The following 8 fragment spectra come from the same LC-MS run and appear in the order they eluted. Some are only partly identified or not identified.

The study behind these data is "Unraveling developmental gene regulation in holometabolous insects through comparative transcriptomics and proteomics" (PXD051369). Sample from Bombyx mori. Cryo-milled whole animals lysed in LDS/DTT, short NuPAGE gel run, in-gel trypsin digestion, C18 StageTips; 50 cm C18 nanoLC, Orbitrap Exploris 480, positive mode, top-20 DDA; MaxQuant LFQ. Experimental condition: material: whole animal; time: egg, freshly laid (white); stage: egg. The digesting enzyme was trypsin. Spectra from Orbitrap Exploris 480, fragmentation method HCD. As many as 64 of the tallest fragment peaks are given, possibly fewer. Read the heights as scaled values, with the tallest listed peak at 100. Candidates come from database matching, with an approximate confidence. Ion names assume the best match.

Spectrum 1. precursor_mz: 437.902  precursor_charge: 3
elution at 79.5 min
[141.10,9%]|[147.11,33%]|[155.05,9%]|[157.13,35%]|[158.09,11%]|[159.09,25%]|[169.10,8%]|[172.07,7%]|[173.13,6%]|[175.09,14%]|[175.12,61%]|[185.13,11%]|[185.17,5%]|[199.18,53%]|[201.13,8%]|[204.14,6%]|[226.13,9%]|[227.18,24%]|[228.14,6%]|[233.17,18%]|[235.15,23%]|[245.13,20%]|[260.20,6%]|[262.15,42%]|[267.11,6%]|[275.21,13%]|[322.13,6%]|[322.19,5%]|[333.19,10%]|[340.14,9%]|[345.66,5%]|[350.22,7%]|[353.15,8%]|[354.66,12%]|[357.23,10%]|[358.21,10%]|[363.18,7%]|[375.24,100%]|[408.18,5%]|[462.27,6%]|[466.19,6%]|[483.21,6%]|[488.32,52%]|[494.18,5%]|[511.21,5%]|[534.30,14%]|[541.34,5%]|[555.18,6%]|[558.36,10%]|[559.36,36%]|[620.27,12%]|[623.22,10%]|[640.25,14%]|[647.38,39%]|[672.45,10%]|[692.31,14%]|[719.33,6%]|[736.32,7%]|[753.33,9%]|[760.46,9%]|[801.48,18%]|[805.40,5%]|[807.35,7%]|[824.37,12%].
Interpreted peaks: 175.12: y1 +R; 262.15: y2 +S; 375.24: y3 +L; 488.32: y4 +I; 559.36: y5 +A; 672.45: y6 +L; 801.48: y7 +E; 172.07: b2 +GN; 511.21: b4 +W[Oxidation]H; 640.25: b5 +E; 753.33: b6 +L; 824.37: b7 +A; 158.09: y1-NH3; 245.13: y2-NH3; 357.23: y3-H2O; 358.21: y3-NH3; 541.34: y5-H2O; 155.05: b2-NH3; 494.18: b4-NH3; 623.22: b5-NH3; 736.32: b6-NH3; 807.35: b7-NH3; 483.21: a4; 157.13: LA-CO internal; 173.13: LS-CO internal; 185.13: LA internal; 199.18: IL-CO internal; 201.13: LS internal; 227.18: IL internal; 267.11: HE internal; 340.14: W[Oxidation]H internal; 159.09: imm W
Possible identities:
* GNW[Oxidation]HELAILSR (confidence 40%)
* GNWH[Oxidation]ELAILSR (confidence 35%)

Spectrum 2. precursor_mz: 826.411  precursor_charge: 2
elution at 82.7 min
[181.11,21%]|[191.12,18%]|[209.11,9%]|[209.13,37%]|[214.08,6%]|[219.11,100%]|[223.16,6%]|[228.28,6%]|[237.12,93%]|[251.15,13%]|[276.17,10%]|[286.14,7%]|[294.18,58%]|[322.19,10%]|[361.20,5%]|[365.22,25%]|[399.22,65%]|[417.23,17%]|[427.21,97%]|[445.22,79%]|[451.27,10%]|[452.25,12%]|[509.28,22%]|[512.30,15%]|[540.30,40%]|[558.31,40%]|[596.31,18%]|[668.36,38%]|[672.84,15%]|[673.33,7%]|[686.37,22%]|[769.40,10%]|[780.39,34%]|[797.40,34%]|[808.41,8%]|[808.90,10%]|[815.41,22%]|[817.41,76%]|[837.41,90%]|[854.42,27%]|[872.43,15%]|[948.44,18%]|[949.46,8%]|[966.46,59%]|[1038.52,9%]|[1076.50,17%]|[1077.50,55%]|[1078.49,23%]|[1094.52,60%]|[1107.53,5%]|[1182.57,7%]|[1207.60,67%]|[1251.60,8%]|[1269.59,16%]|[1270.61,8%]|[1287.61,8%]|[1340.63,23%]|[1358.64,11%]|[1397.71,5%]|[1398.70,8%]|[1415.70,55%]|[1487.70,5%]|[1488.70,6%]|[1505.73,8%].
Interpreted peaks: nothing assigned
Possible identities: none found

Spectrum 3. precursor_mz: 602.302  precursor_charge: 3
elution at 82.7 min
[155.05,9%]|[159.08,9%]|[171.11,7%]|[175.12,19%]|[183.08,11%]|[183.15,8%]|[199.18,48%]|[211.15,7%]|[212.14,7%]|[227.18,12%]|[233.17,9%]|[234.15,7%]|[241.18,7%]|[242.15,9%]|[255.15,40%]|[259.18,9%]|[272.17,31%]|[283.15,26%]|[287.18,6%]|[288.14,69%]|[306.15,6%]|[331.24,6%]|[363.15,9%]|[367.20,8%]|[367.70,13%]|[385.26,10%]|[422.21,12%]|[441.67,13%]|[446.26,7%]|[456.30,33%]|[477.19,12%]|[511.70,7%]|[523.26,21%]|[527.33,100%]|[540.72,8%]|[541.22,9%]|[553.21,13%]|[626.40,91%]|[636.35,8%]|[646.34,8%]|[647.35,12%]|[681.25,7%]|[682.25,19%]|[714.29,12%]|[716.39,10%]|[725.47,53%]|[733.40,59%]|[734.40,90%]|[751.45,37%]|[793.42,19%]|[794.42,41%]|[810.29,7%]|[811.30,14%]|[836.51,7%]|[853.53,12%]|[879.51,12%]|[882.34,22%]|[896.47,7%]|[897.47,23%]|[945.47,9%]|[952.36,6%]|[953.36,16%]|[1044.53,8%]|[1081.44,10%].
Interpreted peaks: 175.12: y1 +R; 272.17: y2 +P; 385.26: y3 +L; 456.30: y4 +A; 527.33: y5 +A; 626.40: y6 +V; 725.47: y7 +V; 853.53: y8 +Q; 810.29: b6; 952.36: b8 +AA; 540.72: b9++ +Q; 255.15: y2-NH3; 836.51: y8-NH3; 242.15: VAA internal; 541.22: b9++ 13C
Possible identities:
* KIQEEEAAQVVAALPR with an iron(III) ion in place of three protons (+52.911 Da) (unlocalised) (confidence 90%)

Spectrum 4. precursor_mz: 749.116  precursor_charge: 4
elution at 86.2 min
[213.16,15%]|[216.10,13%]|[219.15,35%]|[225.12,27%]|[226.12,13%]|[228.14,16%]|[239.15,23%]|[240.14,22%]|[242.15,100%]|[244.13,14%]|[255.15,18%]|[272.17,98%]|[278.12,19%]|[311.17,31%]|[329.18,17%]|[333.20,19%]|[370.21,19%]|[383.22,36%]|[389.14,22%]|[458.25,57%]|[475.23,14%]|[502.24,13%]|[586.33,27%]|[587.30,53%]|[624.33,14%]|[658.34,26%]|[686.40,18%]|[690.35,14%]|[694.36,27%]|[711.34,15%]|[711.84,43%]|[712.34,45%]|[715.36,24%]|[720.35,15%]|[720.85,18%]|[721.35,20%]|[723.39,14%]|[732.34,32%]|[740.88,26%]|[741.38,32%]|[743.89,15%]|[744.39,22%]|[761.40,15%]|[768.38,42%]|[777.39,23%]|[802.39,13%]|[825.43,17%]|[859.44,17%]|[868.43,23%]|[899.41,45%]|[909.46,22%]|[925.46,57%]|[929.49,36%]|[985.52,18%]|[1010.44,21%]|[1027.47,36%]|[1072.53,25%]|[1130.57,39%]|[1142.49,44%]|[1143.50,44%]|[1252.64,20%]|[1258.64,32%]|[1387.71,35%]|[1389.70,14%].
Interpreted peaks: 272.17: y2 +PR; 458.25: y3 +W; 587.30: y4 +E; 658.34: y5 +A; 715.36: y6 +G; 802.39: y7 +S; 899.41: y8 +D[Dehydrated]; 1027.47: y9 +Q; 1142.49: y10 +D; 721.35: y13++ +ISV; 720.35: b12++; 255.15: y2-NH3; 1010.44: y9-NH3; 712.34: y13-H2O++; 239.15: b2-H2O; 240.14: b2-NH3; 311.17: b3-NH3; 925.46: b8-H2O; 711.34: b12-H2O++; 711.84: b12-NH3++; 768.38: b13-NH3++; 868.43: b15-NH3++; 216.10: SGA internal; 329.18: KAE internal; 720.85: b12++ 13C; 1143.50: y10 13C
Possible identities:
* QKAEVYSHVHMELISVDQD[Dehydrated]SGAEWPR (confidence 40%)

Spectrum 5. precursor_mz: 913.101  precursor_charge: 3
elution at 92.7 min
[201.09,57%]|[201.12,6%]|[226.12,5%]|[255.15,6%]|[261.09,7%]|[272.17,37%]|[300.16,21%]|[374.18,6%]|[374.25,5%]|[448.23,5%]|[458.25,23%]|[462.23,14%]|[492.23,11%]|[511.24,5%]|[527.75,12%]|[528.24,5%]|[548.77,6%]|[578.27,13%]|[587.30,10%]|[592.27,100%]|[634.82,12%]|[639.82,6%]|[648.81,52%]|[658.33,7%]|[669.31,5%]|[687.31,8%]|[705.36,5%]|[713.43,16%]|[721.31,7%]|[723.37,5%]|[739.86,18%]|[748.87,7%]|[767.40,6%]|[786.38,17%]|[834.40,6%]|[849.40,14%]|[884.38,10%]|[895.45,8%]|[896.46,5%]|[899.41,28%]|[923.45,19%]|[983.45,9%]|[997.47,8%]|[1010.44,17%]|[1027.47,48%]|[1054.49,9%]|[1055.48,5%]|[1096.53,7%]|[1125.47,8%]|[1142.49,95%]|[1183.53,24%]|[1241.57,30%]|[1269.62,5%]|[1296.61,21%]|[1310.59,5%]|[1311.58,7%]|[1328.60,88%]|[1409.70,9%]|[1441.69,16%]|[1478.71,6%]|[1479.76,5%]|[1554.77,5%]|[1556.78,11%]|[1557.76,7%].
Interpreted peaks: 272.17: y2 +PR; 458.25: y3 +W; 587.30: y4 +E; 658.33: y5 +A; 899.41: y8 +D[Dehydrated]SG; 1027.47: y9 +Q; 1142.49: y10 +D; 1241.57: y11 +V; 1328.60: y12 +S; 1441.69: y13 +I; 1554.77: y14 +L; 201.09: b2 +AE; 300.16: b3 +V; 687.31: b6 +YSH; 786.38: b7 +V; 923.45: b8 +H; 462.23: b8++; 1054.49: b9 +M; 527.75: b9++; 1183.53: b10 +E; 592.27: b10++; 1296.61: b11 +L; 648.81: b11++; 1409.70: b12 +I; 705.36: b12++; 748.87: b13++ +S; 255.15: y2-NH3; 1010.44: y9-NH3; 1125.47: y10-NH3; 1310.59: y12-H2O; 1311.58: y12-NH3; 739.86: b13-H2O++; 895.45: a8; 201.12: IS internal; 261.09: ME internal; 374.18: MEL internal; 511.24: HMEL internal
Possible identities:
* AEVYSHVHMELISVDQD[Dehydrated]SGAEWPR (confidence 55%)
* AEVYSHVHMELISVDQDS[Dehydrated]GAEWPR (confidence 30%)

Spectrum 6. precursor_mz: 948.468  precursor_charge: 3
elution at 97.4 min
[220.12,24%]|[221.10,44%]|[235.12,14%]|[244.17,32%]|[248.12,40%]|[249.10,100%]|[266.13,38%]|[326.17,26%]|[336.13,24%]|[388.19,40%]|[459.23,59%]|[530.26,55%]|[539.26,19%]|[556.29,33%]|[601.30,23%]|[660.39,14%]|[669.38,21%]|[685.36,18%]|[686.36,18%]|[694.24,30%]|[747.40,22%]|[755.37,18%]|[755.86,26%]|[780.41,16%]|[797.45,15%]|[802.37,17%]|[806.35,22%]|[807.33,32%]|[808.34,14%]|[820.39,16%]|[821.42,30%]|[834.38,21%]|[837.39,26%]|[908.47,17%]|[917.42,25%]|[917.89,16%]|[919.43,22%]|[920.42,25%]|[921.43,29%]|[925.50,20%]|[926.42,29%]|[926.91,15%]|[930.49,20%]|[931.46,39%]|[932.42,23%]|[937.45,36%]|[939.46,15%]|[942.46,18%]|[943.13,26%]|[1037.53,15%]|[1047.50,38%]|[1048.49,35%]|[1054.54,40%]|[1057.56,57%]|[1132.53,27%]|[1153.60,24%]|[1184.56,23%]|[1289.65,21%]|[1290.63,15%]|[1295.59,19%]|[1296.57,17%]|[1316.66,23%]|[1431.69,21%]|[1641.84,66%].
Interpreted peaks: 556.29: y4; 669.38: y5 +I; 797.45: y6 +Q; 925.50: y7 +Q; 1054.54: y8 +E; 1153.60: y9 +V; 1316.66: y10 +Y; 1431.69: y11 +D; 1641.84: y13 +PL; 821.42: y13++; 1289.65: y21++; 266.13: b2 +QH; 937.45: b8; 539.26: y4-NH3; 780.41: y6-NH3; 908.47: y7-NH3; 1037.53: y8-NH3; 248.12: b2-H2O; 249.10: b2-NH3; 336.13: b3-NH3; 694.24: b6-NH3; 806.35: b7-H2O; 807.33: b7-NH3; 919.43: b8-H2O; 920.42: b8-NH3; 1047.50: b9-H2O; 1048.49: b9-NH3; 1184.56: b10-H2O; 755.37: b13-H2O++; 755.86: b13-NH3++; 837.39: b14-NH3++; 942.46: parent-H2O+++; 235.12: HP internal; 326.17: PLD internal; 921.43: b8-NH3 13C
Possible identities:
* QHSQDDIIQHPLDYVEQQIH[Oxidation]QQK (confidence 40%)

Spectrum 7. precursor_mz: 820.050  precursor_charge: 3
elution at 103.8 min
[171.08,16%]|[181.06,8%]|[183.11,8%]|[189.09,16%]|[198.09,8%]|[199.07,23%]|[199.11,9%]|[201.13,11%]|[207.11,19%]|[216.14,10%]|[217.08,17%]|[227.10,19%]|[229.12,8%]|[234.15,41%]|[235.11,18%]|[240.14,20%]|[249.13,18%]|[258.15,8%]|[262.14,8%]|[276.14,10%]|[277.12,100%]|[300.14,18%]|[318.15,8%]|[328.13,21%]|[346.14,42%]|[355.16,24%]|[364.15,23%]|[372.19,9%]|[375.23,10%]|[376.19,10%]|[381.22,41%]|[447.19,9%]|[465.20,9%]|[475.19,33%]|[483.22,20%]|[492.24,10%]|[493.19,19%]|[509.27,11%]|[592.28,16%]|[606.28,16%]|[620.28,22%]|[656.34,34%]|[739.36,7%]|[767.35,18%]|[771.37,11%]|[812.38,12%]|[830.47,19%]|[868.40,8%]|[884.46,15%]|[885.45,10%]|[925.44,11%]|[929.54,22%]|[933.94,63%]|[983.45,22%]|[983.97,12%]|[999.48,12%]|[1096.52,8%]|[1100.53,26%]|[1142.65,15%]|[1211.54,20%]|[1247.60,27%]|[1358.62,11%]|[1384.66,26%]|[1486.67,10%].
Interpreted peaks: 234.15: y2 +SK; 381.22: y3 +F; 509.27: y4 +Q; 656.34: y5 +F; 771.37: y6 +D; 884.46: y7 +L; 999.48: y8 +D; 1100.53: y9 +T; 1247.60: y10 +F; 1384.66: y11 +H; 933.94: y15++; 217.08: b2 +Q[Deamidated]S; 364.15: b3 +F; 493.19: b4 +E; 1211.54: b10; 606.28: b10++; 1358.62: b11 +F; 216.14: y2-H2O; 812.38: y13-NH3++; 925.44: y15-NH3++; 199.07: b2-H2O; 346.14: b3-H2O; 475.19: b4-H2O; 189.09: a2; 465.20: a4; 199.11: PE-CO internal; 201.13: EV-CO internal; 207.11: SF-CO internal; 227.10: PE internal; 229.12: EV internal; 235.11: SF internal; 249.13: FT internal; 276.14: FQ internal; 277.12: FE internal; 355.16: PEQ internal; 376.19: FEV internal; 483.22: PEQQ internal; 620.28: PEQQH internal; 767.35: PEQQHF internal
Possible identities:
* Q[Deamidated]SFEVPEQQHFTDLDFQFSK (confidence 99%)

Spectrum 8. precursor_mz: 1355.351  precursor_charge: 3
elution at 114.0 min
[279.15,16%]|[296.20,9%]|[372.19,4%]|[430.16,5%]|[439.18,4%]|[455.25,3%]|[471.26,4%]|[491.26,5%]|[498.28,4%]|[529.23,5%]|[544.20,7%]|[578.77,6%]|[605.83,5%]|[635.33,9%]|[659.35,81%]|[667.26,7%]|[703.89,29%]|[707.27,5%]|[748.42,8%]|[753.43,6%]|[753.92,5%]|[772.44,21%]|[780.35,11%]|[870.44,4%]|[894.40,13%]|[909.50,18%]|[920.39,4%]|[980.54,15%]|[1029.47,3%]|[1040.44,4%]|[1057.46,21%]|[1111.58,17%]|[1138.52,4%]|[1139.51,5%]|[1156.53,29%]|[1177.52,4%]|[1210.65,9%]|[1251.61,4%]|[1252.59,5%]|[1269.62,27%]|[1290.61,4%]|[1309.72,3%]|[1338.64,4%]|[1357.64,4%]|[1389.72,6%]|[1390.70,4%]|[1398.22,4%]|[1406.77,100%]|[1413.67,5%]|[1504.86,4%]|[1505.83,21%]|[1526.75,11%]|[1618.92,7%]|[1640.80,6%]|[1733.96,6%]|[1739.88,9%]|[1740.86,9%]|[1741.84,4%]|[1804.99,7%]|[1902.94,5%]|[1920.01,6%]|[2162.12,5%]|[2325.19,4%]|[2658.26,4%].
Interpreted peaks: 491.26: y5; 659.35: y7 +PA; 772.44: y8 +L; 909.50: y9 +H; 455.25: y9++; 980.54: y10 +A; 1111.58: y11 +M; 1210.65: y12 +V; 605.83: y12++; 1309.72: y13 +V; 1406.77: y14 +P; 703.89: y14++; 1505.83: y15 +V; 1618.92: y16 +I; 1733.96: y17 +D; 1804.99: y18 +A; 1920.01: y19 +D; 2162.12: y21 +NQ; 2325.19: y22 +Y; 1398.22: y27++; 279.15: b2 +[Acetyl]-HV; 439.18: b3 +C[Carbamidomethyl]; 667.26: b5 +NN; 780.35: b6 +L; 894.40: b7 +N; 1057.46: b8 +Y; 529.23: b8++; 1156.53: b9 +V; 578.77: b9++; 1269.62: b10 +I; 1413.67: b12 +SG; 1526.75: b13 +I; 1640.80: b14 +N; 1739.88: b15 +V; 870.44: b15++; 1902.94: b16 +Y; 2658.26: b23; 1040.44: b8-NH3; 1138.52: b9-H2O; 1139.51: b9-NH3; 1251.61: b10-H2O; 1252.59: b10-NH3; 1338.64: b11-H2O; 1029.47: a8; 296.20: VPV internal; 372.19: SGIN internal; 430.16: QDAD internal; 498.28: PVVMA internal
Possible identities:
* [Acetyl]-HVC[Carbamidomethyl]NNLNYVISGINVYNQDADIVPVVMAHLPAGTSAR (confidence 55%)